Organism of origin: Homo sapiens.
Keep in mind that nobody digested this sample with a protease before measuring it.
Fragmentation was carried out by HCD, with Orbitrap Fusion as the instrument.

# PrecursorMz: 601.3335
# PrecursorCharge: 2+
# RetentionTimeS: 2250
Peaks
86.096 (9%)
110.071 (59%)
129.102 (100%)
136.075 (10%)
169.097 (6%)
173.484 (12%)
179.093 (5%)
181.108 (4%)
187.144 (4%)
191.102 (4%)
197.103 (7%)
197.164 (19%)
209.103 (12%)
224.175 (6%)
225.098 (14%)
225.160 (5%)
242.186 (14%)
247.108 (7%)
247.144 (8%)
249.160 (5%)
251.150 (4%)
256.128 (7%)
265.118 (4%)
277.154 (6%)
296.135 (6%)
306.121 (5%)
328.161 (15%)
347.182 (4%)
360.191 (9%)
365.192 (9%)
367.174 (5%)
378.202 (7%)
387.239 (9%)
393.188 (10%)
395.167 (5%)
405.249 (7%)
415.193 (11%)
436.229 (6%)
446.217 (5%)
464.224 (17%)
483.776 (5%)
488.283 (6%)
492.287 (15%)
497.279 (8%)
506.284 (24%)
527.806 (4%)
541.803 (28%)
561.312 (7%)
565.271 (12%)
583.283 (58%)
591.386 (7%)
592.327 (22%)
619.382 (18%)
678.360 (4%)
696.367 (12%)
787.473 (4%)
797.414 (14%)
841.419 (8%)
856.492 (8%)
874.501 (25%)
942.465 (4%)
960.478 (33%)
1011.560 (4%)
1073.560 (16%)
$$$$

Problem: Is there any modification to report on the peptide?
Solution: No modification to report.

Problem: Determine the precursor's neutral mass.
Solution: Computed: 1200.652 Da. Method: (m/z − 1.00728) × 2.

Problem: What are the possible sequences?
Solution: {"KLYTLPASHAT": "99%"}

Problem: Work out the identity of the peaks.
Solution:
mz,ion
86.096,imm(L/I)
110.071,imm(H)
136.075,imm(Y)
169.097,PA internal
181.108,HA-CO internal
191.102,y2
197.103,SH-CO internal
209.103,HA internal
224.175,b2-H2O
225.098,SH internal
225.160,b2-NH3
242.186,b2
247.108,YT-H2O internal
249.160,LY-CO internal
256.128,PAS internal
265.118,YT internal
277.154,LY internal
296.135,ASH internal
328.161,y3
360.191,LYT-H2O internal
367.174,ASHA internal
378.202,LYT internal
387.239,b3-H2O
393.188,PASH internal
405.249,b3
415.193,y4
464.224,PASHA internal
488.283,b4-H2O
497.279,b9-H2O²⁺
506.284,b9²⁺
541.803,b10²⁺
565.271,y6-H2O
583.283,y6
591.386,a5
592.327,precursor-H2O²⁺
619.382,b5
678.360,y7-H2O
696.367,y7
787.473,b7
797.414,y8
856.492,b8-H2O
874.501,b8
942.465,y9-H2O
960.478,y9
1011.560,b9
1073.560,y10